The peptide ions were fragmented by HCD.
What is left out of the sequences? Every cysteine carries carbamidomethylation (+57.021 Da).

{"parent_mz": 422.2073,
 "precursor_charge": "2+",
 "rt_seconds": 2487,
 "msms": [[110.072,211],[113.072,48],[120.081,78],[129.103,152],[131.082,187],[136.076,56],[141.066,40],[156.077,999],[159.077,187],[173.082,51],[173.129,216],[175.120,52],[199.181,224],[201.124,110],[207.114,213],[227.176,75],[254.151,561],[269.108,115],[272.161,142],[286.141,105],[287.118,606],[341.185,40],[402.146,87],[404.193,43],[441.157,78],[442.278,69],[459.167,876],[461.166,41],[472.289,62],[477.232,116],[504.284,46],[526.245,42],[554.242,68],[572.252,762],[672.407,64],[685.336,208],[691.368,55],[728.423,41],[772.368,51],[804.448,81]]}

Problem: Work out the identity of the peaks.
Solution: y1 +H = 156.077, y2 +M = 287.118, y3 +D = 402.146, y4 +G = 459.167, y5 +L = 572.252, y6 +L = 685.336, y7 +S = 772.368, b2 +AS = 159.077, b3 +L = 272.161, y2-H2O = 269.108, y4-H2O = 441.157, y5-H2O = 554.242, b2-H2O = 141.066, b3-H2O = 254.151, a2 = 131.082, int SL-CO = 173.129, int LL-CO = 199.181, int SL = 201.124, int LL = 227.176, int LGD = 286.141, Imm-H = 110.072

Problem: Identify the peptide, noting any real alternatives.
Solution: ASLLGDMH (almost certain, 99%)

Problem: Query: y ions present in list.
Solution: y1, y2, y3, y4, y5, y6 and y7.

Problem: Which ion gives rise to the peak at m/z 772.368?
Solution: mz=772.368; ion=y7; description=the last 7 residues (SLLGDMH), charge 1+

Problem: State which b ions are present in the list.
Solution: b2 and b3.

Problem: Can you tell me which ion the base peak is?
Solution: The ion y1 accounts for m/z 156.077: the last residue (H), charge 1+.